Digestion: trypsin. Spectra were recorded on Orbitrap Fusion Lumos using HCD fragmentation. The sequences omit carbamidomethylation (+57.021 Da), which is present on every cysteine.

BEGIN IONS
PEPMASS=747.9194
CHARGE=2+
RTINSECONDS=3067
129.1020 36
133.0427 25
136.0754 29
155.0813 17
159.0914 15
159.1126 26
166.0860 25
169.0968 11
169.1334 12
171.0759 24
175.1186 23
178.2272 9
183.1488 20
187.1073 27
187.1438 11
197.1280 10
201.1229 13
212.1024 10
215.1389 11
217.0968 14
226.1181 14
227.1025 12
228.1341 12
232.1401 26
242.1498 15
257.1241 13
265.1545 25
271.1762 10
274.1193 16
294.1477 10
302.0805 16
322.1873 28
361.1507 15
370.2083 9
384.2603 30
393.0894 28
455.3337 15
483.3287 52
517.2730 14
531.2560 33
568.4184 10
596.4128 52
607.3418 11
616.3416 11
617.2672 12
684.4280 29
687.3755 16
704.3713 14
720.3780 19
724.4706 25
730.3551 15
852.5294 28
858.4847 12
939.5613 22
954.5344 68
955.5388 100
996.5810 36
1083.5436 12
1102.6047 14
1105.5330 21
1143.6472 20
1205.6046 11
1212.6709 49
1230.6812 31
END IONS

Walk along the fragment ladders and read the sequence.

Charge 2+ and m/z 747.9194 put the neutral mass of the precursor at 1493.824 Da.

b series, reading in from the N-terminus, initial value a proton (1.007):
b ion 271.1762: +270.1689 = a gap (residues unknown)
b ion 384.2603: +113.0841 = L/I
b ion 483.3287: +99.0684 = V
b ion 596.4128: +113.0841 = L/I
b ion 724.4706: +128.0578 = Q
b ion 852.5294: +128.0588 = Q
b ion 939.5613: +87.0319 = S
b ion 996.5810: +57.0197 = G
b ion 1143.6472: +147.0662 = F
b ion 1230.6812: +87.0340 = S
Beyond the last b ion, up to the whole peptide (MH+, less water): 246.14 = a gap that may be F + V (this step gives no order)

Sequence with mass gaps: <gap 270.1689>LVLQQSGFS<gap 246.14>. Each L may be isoleucine.

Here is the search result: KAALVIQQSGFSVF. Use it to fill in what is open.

270.1689 = KAA (calculated 270.169)
246.14 = VF (calculated 246.137)
Its calculated mass is 1493.824 Da, and the precursor gives 1493.824.

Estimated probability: 0.99
Labelled peaks: 166.0860 y1, 265.1545 y2, 271.1762 b3, 384.2603 b4, 483.3287 b5, 596.4128 b6, 724.4706 b7, 852.5294 b8, 939.5613 b9, 996.5810 b10, 1143.6472 b11, 1230.6812 b12, 1212.6709 b12-H2O, 455.3337 a5, 568.4184 a6, 370.2083 IQQ internal